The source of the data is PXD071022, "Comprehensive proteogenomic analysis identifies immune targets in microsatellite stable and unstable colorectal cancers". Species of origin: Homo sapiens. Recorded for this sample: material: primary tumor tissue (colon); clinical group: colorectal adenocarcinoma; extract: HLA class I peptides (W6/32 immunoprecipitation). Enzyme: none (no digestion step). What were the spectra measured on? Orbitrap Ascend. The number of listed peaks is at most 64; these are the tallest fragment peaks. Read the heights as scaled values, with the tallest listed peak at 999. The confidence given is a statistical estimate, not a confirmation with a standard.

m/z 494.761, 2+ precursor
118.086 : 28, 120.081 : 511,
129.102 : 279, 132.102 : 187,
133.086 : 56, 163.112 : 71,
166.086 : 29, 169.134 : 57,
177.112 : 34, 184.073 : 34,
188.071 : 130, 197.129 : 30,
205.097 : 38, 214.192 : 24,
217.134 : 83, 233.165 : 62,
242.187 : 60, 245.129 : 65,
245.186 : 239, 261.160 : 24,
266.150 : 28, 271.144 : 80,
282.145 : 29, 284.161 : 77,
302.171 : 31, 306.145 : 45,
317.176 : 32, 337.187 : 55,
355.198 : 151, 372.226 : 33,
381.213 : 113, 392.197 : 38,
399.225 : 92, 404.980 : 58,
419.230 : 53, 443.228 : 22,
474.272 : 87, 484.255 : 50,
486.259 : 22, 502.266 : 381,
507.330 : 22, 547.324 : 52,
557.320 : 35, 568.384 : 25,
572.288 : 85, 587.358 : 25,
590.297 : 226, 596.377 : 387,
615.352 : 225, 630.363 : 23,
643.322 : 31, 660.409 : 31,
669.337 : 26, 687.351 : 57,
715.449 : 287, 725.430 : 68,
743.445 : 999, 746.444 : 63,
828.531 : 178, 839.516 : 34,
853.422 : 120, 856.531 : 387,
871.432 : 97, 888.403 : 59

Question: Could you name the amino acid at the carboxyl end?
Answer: Valine [V].

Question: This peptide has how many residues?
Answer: 9 residues long.

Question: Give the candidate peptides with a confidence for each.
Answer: FPFPTPPSV
Est. probability: 99%

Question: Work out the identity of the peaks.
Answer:
* 118.086 = y1
* 120.081 = F immonium
* 217.134 = a2
* 245.129 = b2
* 282.145 = internal-PPS
* 284.161 = y3-H2O
* 302.171 = y3
* 381.213 = y4-H2O
* 392.197 = b3
* 399.225 = y4
* 443.228 = internal-PFPT
* 572.288 = b5-H2O
* 590.297 = b5
* 669.337 = b6-H2O
* 687.351 = b6
* 853.422 = b8-H2O
* 871.432 = b8

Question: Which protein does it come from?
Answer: Probable ATP-dependent RNA helicase DHX37 (DHX37, Q8IY37), residues 723 to 731.